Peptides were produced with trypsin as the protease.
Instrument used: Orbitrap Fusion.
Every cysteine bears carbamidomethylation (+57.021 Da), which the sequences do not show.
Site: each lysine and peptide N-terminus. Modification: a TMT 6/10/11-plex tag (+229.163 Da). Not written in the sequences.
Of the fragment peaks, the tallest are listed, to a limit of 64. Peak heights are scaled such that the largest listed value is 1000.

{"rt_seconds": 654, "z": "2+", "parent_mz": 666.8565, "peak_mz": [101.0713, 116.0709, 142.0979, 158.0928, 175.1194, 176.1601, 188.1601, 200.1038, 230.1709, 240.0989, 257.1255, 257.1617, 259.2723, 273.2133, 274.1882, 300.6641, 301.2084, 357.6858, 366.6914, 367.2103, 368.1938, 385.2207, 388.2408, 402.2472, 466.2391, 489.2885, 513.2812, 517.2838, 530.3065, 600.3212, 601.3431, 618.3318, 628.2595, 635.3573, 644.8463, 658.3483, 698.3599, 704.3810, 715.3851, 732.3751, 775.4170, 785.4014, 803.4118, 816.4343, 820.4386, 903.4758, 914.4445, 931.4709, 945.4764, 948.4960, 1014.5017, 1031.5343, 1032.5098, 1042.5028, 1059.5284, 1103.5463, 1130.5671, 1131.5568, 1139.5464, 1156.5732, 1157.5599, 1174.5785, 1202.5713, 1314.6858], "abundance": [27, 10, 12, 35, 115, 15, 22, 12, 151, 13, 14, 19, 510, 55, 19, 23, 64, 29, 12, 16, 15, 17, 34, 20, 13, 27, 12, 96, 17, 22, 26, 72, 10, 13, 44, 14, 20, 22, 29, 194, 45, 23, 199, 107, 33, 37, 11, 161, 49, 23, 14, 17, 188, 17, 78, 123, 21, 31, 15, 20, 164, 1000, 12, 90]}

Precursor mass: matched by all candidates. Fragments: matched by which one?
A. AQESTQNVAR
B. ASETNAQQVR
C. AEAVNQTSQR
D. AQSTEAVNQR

Choose B, ASETNAQQVR. Matched fragment ions of the b and y series: 4 for A, 17 for B, 4 for C and 3 for D.

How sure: high
Assignments:
101.0713  imm(Q)
158.0928  y1-NH3
175.1194  y1
200.1038  AQ internal
230.1709  tag ion
257.1255  QQ internal
257.1617  y2-NH3
273.2133  a1
274.1882  y2
301.2084  b1
385.2207  y3-NH3
388.2408  b2
402.2472  y3
489.2885  a3
513.2812  y4-NH3
517.2838  b3
530.3065  y4
600.3212  b4-H2O
601.3431  y5
618.3318  b4
658.3483  parent-NH3 2+
698.3599  y6-NH3
704.3810  a5
715.3851  y6
732.3751  b5
775.4170  a6
785.4014  b6-H2O
803.4118  b6
816.4343  y7
903.4758  a7
914.4445  b7-NH3
931.4709  b7
945.4764  y8
1014.5017  y9-H2O
1031.5343  a8
1032.5098  y9
1042.5028  b8-NH3
1059.5284  b8